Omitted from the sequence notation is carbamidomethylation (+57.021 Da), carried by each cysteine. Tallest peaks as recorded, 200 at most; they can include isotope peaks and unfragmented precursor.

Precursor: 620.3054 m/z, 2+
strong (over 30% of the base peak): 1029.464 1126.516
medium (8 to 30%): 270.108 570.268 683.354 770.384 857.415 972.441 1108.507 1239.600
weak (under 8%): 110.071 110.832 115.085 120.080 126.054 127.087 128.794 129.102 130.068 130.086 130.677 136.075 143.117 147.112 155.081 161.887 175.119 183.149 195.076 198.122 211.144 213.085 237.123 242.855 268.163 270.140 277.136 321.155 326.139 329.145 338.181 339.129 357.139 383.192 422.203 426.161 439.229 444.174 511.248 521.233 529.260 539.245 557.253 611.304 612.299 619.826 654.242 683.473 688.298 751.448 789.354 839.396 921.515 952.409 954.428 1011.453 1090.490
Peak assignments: 175.119 (y1 +R), 338.181 (y2 +Y), 439.229 (y3 +T), 570.268 (y4 +M), 683.354 (y5 +L), 770.384 (y6 +S), 857.415 (y7 +S), 972.441 (y8 +D), 1029.464 (y9 +G), 1126.516 (y10 +P), 211.144 (b2 +LP), 268.163 (b3 +G), 383.192 (b4 +D), 557.253 (b6 +SS), 321.155 (y2-17), 422.203 (y3-17), 954.428 (y8-18), 1011.453 (y9-18), 1108.507 (y10-18), 539.245 (b6-18), 183.149 (a2), 529.260 (a6), 611.304 (precursor-18^2), 1239.600 (precursor), 127.087 (int PG-28), 155.081 (int PG), 270.108 (int PGD), 357.139 (int PGDS), 444.174 (int PGDSS), 136.075 (imm(Y))
Candidate peptides:
1. LPGDSSLMTYR [99%]
Mods: none; Theoretical neutral mass: 1238.5965 Da; Explained intensity: 91%; Bonds covered: 10 of 10; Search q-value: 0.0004; Residues the ladder does not order: none

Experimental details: Cleavage enzyme: trypsin. Spectra from Orbitrap Fusion Lumos.